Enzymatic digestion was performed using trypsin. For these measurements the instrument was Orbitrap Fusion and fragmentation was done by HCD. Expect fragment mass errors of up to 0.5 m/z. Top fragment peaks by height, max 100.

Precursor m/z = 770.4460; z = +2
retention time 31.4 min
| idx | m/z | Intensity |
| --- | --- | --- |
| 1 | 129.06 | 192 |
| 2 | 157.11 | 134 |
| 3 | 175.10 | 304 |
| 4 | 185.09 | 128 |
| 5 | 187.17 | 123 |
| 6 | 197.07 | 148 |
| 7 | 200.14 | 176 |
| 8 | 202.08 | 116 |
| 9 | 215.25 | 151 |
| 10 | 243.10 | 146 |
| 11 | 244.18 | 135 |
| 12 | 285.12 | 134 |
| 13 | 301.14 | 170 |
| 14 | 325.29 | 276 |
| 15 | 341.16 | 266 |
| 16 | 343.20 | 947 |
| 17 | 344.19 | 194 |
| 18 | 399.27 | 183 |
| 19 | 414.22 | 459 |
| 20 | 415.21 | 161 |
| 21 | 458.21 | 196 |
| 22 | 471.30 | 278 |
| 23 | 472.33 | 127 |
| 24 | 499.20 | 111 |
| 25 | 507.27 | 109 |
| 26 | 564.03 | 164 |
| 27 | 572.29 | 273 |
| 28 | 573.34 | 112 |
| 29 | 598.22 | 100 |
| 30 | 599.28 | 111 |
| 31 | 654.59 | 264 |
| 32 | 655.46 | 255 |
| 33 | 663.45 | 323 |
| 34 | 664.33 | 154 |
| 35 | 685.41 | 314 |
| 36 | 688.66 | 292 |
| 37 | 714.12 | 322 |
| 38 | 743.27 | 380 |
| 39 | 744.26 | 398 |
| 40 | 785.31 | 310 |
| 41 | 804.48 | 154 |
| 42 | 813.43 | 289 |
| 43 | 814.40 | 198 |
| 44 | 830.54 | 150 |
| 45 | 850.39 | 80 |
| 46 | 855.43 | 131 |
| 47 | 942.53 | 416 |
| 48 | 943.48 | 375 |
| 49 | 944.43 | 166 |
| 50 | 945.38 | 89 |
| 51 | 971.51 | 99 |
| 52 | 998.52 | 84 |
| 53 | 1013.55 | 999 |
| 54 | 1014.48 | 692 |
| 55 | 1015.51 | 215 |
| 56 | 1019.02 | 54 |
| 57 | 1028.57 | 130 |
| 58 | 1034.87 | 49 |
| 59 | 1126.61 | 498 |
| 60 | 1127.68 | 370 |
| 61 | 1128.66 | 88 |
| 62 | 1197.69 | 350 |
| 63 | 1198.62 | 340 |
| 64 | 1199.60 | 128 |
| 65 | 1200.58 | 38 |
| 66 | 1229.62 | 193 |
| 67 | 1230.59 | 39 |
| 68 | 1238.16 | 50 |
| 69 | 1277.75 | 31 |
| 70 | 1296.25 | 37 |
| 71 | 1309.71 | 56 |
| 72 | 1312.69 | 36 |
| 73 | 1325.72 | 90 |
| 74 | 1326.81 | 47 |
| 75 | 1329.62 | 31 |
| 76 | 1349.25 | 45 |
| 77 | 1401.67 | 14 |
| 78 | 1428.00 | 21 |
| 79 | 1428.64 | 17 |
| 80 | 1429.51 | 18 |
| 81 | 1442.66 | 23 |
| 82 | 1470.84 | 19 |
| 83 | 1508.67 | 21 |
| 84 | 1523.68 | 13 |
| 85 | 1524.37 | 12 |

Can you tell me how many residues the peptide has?
14 residues.

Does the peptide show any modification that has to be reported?
No.

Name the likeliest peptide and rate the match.
LTQALAEQLTKPAR
Probability correct: 0.99

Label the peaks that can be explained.
1013.55 [y9]; 343.20 [y3 or b3]; 1014.48 [y9 iso1]; 1126.61 [y10]; 414.22 [b4]; 942.53 [y8]; 1127.68 [y10 iso1]; 1197.69 [y11]; 663.45 [y12++]; 714.12 [y13++]; 685.41 [y6]; 175.10 [y1]; 813.43 [y7]; 471.30 [y4]; 325.29 [b3-H2O or y3-H2O]; 572.29 [y5]; 564.03 [y10++]; 415.21 [b4 iso1]; 215.25 [b2]; 197.07 [b2-H2O]; 157.11 [y1-H2O]; 855.43 [b8]; 187.17 [a2]; 573.34 [y5 iso1]; 599.28 [y11++ or b11++]; 507.27 [y9++]; 598.22 [b6]; 1325.72 [y12]; 1326.81 [y12 iso1]; 1277.75 [b12-NH3]

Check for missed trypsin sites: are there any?
Zero missed sites.

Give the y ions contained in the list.
y1, y4, y5, y6, y7, y8, y9, y10, y11, y12 and y13.

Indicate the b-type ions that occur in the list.
b2, b4, b6 and b8.